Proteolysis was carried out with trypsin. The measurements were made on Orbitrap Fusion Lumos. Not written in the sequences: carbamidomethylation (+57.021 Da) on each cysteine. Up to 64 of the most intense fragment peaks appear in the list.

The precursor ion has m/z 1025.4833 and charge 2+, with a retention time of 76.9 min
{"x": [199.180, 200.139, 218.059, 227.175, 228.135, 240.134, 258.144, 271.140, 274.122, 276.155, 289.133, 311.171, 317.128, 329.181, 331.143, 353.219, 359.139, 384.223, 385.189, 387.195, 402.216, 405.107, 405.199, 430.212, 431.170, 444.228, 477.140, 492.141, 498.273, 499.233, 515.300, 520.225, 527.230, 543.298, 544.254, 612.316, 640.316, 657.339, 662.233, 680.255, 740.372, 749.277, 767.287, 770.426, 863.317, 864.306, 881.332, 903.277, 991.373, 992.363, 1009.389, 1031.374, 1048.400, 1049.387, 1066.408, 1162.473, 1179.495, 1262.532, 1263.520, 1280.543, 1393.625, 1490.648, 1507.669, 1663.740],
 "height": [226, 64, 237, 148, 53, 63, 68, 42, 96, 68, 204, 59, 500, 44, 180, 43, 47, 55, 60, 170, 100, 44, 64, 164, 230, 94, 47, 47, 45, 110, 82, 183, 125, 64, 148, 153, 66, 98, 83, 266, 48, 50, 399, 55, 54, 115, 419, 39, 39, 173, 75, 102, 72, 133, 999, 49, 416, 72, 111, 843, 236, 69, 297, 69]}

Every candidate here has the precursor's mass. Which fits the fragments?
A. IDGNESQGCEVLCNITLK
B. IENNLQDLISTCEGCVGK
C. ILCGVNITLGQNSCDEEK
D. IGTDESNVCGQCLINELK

C, namely ILCGVNITLGQNSCDEEK.

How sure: near certain
Ions assigned:
- 276.16: y2 +EK
- 405.20: y3 +E
- 520.23: y4 +D
- 680.26: y5 +C
- 767.29: y6 +S
- 881.33: y7 +N
- 1009.39: y8 +Q
- 1066.41: y9 +G
- 1179.50: y10 +L
- 1280.54: y11 +T
- 1393.63: y12 +I
- 1507.67: y13 +N
- 227.18: b2 +IL
- 444.23: b4 +CG
- 543.30: b5 +V
- 657.34: b6 +N
- 770.43: b7 +I
- 258.14: y2-H2O
- 749.28: y6-H2O
- 863.32: y7-H2O
- 864.31: y7-NH3
- 991.37: y8-H2O
- 992.36: y8-NH3
- 1048.40: y9-H2O
- 1049.39: y9-NH3
- 1162.47: y10-NH3
- 1262.53: y11-H2O
- 1263.52: y11-NH3
- 1490.65: y13-NH3
- 640.32: b6-NH3
- 199.18: a2
- 515.30: a5
- 200.14: int. NI-CO
- 218.06: int. CG
- 228.14: int. NI
- 271.14: int. GVN
- 274.12: int. LC
- 311.17: int. NIT-H2O
- 317.13: int. CGV
- 329.18: int. NIT
- 331.14: int. LCG
- 384.22: int. GVNI
- 405.11: int. CDE
- 430.21: int. LCGV
- 431.17: int. CGVN
- 477.14: int. NSCD
- 492.14: int. SCDE